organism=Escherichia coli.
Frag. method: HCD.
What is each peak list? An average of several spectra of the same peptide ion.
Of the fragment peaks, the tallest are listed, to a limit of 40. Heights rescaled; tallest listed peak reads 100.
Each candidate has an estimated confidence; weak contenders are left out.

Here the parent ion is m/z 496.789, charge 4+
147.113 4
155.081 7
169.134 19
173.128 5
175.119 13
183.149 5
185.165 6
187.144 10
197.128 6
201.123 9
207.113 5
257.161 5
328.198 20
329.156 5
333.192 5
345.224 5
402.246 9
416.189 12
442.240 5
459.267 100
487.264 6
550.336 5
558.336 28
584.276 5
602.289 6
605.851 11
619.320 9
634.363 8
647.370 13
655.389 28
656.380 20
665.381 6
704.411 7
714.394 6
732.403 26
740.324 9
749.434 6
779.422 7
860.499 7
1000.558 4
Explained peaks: int. GP 155.081; int. PV-CO 169.134; y1+ 175.119; int. PV 197.128; y7++ 328.198; y3+ 345.224; y4+ 402.246; y5-NH3+ 442.240; y5+ 459.267; y6+ 558.336; b5-NH3+ 602.289; b11-H2O++ 605.851; b5+ 619.320; y7+ 655.389; b12-H2O++ 656.380; b12++ 665.381; a6+ 704.411; b6-H2O+ 714.394; b6+ 732.403; b7+ 860.499
Peptide: EYRVAIKGPLTTPVGGGIR
Certainty: 99%
Monoisotopic mass: 1983.1265 Da; Explained intensity: 71%; Bonds covered: 9 of 18; From protein: Isocitrate dehydrogenase [NADP] (icd, P08200); Position in protein: 94-112; Order not shown by the fragments: E1-A5, G8-T12, G17-I18